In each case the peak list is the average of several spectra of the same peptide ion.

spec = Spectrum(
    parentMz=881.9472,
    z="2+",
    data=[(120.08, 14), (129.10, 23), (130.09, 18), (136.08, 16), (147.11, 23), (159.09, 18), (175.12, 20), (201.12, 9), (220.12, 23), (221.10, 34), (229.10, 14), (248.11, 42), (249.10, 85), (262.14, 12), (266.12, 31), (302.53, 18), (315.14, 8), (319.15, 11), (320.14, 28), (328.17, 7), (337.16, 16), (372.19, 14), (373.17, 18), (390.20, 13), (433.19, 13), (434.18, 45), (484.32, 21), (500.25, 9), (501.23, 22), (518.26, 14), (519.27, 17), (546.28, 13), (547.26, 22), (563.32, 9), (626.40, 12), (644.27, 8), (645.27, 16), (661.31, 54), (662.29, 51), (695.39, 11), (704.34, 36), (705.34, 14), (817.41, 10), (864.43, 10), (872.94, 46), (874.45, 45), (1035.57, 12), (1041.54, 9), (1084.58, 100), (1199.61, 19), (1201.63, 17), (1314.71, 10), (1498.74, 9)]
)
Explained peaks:
- 147.11: y1 +K
- 262.14: y2 +D
- 390.20: y3 +Q
- 518.26: y4 +Q
- 704.34: y5 +W
- 874.45: y7 +GL
- 1084.58: y9 +PL
- 1199.61: y10 +D
- 266.12: b2 +QH
- 337.16: b3 +A
- 129.10: y1-H2O
- 130.09: y1-NH3
- 372.19: y3-H2O
- 373.17: y3-NH3
- 500.25: y4-H2O
- 501.23: y4-NH3
- 248.11: b2-H2O
- 249.10: b2-NH3
- 319.15: b3-H2O
- 320.14: b3-NH3
- 433.19: b4-H2O
- 434.18: b4-NH3
- 546.28: b5-H2O
- 547.26: b5-NH3
- 661.31: b6-H2O
- 662.29: b6-NH3
- 1041.54: b10-H2O
- 872.94: precursor-H2O²⁺
- 315.14: internal-WQ
- 695.39: internal-PLGLWQ
- 159.09: imm. W
- 705.34: y5 iso1
Best match: QHANLDPLGLWQQDK (99%)
PTMs: none | Chemical formula: C78H119N23O24 | Calculated mass: 1761.8798 Da | Share of listed intensity explained: 74% | Protein match: 2-oxoglutarate dehydrogenase E1 component (sucA, P0AFG3) | Location: 105-119 | Protein's organism: Escherichia coli | Order taken from the database: Q1-H2, N4-L5, P7-L8, G9-L10

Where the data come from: Species sampled: Escherichia coli. Fragmentation was carried out by HCD.